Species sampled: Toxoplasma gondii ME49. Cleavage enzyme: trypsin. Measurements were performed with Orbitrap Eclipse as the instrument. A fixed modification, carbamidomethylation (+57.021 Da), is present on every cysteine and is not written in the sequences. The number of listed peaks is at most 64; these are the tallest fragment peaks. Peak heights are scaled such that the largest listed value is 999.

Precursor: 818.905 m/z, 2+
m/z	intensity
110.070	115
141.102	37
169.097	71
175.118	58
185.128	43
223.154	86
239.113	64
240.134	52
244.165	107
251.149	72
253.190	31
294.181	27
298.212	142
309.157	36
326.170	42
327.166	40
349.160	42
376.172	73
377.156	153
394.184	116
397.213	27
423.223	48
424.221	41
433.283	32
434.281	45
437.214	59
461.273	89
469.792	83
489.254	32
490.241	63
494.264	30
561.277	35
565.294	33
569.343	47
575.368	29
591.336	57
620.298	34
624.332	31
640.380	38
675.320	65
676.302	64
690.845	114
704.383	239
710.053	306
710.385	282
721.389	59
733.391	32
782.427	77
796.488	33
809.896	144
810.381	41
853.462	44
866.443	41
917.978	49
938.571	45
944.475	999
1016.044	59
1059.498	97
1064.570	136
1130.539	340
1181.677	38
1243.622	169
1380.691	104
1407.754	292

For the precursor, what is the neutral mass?
The value is 1635.795 Da, the product of (m/z − 1.00728) and 2.

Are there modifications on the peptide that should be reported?
Negative.

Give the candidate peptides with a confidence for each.
QQHIADPNLGMWAR
Confidence in the match: 0.99

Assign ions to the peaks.
110.070 (imm. H), 175.118 (y1), 185.128 (int. IA), 223.154 (int. HI-CO), 239.113 (b2-H2O), 251.149 (int. HI), 376.172 (b3-H2O), 377.156 (b3-NH3), 394.184 (b3), 424.221 (y7++), 437.214 (int. HIAD), 489.254 (b4-H2O), 490.241 (b4-NH3), 561.277 (b5-NH3), 620.298 (y5), 675.320 (b6-H2O), 676.302 (b6-NH3), 690.845 (y12++), 733.391 (y6), 809.896 (precursor-H2O++), 810.381 (precursor-NH3++), 944.475 (y8), 1059.498 (y9), 1130.539 (y10), 1243.622 (y11), 1380.691 (y12)

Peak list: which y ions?
y1, y5, y6, y7, y8, y9, y10, y11 and y12.

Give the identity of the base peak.
What appears at m/z 944.475 is y8, namely the last 8 residues (PNLGMWAR), charge 1+.

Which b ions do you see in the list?
b3.

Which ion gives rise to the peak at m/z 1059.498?
That peak, m/z 1059.498, is y9: the last 9 residues (DPNLGMWAR), charge 1+.